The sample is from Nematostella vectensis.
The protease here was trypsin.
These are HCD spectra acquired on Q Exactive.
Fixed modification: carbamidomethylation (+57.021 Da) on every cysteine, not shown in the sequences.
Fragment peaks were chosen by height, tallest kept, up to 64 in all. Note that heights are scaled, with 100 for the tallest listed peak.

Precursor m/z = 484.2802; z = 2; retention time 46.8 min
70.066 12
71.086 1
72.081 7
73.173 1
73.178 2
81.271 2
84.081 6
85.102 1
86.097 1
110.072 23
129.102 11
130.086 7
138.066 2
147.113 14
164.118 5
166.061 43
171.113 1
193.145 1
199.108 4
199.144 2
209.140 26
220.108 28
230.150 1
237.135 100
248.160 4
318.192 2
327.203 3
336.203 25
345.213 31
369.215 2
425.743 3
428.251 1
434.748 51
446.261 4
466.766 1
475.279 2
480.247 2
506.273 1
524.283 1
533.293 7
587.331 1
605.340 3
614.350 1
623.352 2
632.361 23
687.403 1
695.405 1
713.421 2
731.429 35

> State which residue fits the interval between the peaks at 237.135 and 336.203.
The separation is 99.068, consistent with valine (V) at residue mass 99.068.

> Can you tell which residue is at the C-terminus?
The residue is lysine (K).

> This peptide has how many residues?
9 residues long.

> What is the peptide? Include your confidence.
1) VHVVSTPTK, 99%

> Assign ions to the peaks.
147.113 → y_1
248.160 → y_2
345.213 → y_3
446.261 → y_4
533.293 → y_5
632.361 → y_6
731.429 → y_7
434.748 → y_8++
237.135 → b_2
336.203 → b_3
623.352 → b_6
129.102 → y_1-H2O
130.086 → y_1-NH3
230.150 → y_2-H2O
327.203 → y_3-H2O
428.251 → y_4-H2O
614.350 → y_6-H2O
713.421 → y_7-H2O
425.743 → y_8-H2O++
318.192 → b_3-H2O
605.340 → b_6-H2O
209.140 → a_2
475.279 → parent-H2O++
171.113 → int(TP-CO)
199.108 → int(TP)
199.144 → int(VV)
70.066 → imm(P)
72.081 → imm(V)
84.081 → imm(K-NH3)
110.072 → imm(H)

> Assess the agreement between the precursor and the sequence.
The calculated m/z is 484.2822, so the error is -4.1 ppm.

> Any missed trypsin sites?
None were missed.